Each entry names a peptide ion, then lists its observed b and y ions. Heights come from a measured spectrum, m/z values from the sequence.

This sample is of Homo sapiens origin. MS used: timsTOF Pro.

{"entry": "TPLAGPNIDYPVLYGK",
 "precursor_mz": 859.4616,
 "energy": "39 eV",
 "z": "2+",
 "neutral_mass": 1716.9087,
 "ions": [[312.1918,846,"b_3"],[367.1976,459,"y_3"],[383.2289,530,"b_4"],[440.2504,754,"b_5"],[480.2816,683,"y_4"],[676.4028,999,"y_6"],[764.4301,856,"b_8"],[879.4570,428,"b_9"],[954.4931,724,"y_8"],[1042.5204,856,"b_10"],[1278.6729,887,"y_11"],[1406.7314,122,"y_13"]]}

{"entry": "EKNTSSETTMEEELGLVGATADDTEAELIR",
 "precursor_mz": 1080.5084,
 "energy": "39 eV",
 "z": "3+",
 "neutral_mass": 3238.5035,
 "ions": [[401.2871,999,"y_3"],[530.3297,676,"y_4"],[939.9355,565,"b_17++"],[968.4462,333,"b_18++"],[1003.9648,454,"b_19++"],[1054.4886,464,"b_20++"],[1061.5110,596,"y_9"],[1233.5957,343,"y_11"],[1361.6543,464,"y_13"]]}

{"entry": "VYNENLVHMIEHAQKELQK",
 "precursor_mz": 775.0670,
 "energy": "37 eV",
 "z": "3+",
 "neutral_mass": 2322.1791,
 "ions": [[263.1390,659,"b_2"],[377.1819,437,"b_3"],[491.2774,999,"y_8++"],[506.2245,377,"b_4"],[555.7988,496,"y_9++"],[620.2675,400,"b_5"],[733.3515,67,"b_6"],[746.3904,859,"y_12++"],[775.8746,740,"b_13++"],[795.9247,348,"y_13++"],[909.4882,607,"y_15++"],[969.4789,540,"b_8"],[981.5476,163,"y_8"],[1025.0148,792,"b_17++"],[1031.0309,444,"y_17++"],[1112.5626,918,"y_18++"]]}